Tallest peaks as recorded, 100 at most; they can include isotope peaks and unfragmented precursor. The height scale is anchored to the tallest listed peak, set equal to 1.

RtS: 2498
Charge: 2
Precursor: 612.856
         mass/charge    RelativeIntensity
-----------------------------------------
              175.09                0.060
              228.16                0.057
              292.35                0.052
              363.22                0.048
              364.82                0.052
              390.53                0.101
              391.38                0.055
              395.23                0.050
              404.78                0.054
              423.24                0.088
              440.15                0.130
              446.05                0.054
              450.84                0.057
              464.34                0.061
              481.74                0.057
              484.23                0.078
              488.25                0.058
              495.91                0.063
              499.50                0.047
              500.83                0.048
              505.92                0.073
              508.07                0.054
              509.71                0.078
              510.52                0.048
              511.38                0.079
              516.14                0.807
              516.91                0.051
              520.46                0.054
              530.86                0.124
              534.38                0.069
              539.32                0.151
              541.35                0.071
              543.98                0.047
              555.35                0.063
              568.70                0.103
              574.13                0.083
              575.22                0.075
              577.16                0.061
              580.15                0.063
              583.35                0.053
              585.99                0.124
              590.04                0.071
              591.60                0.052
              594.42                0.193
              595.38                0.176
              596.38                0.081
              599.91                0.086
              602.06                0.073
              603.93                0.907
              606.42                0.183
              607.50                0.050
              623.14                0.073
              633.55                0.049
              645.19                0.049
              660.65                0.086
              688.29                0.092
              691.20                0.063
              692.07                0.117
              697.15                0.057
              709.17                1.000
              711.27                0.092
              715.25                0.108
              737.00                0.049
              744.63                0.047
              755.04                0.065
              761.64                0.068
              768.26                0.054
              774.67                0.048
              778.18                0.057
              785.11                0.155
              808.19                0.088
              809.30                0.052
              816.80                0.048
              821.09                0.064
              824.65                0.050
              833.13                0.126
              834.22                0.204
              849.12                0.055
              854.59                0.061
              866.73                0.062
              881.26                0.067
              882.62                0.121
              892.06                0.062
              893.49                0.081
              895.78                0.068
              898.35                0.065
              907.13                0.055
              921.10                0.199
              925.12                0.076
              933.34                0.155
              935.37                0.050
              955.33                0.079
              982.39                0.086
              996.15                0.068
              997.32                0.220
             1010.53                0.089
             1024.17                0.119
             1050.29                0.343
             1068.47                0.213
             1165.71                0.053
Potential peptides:
#1 RLGLPGDVIER (confidence 99%)
Modifications: none; Molecular formula: C53H93N17O16; Bonds covered: 9 of 10; Protein match: Gastrotropin (Fabp6, P51162); Protein positions: 21-31; Neutral mass: 1223.697 Da; Order taken from the database: I9-E10
Fragment matches: y1 at 175.09 | b4-17 at 423.24 | b4 at 440.15 | y4 at 516.14 | b6-17 at 577.16 | b6 at 594.42 | parent-18^2 at 603.93 | y6 at 688.29 | b7-18 at 691.20 | b7-17 at 692.07 | b7 at 709.17 | y7-17 at 768.26 | y7 at 785.11 | b8 at 808.19 | b8+i at 809.30 | y8 at 898.35 | y9 at 955.33 | b10 at 1050.29 | y10 at 1068.47

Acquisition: The sample was digested using trypsin. For these measurements the instrument was Orbitrap Fusion Lumos and fragmentation was done by CID. Fragment masses are of low resolution, good to about 0.5 m/z.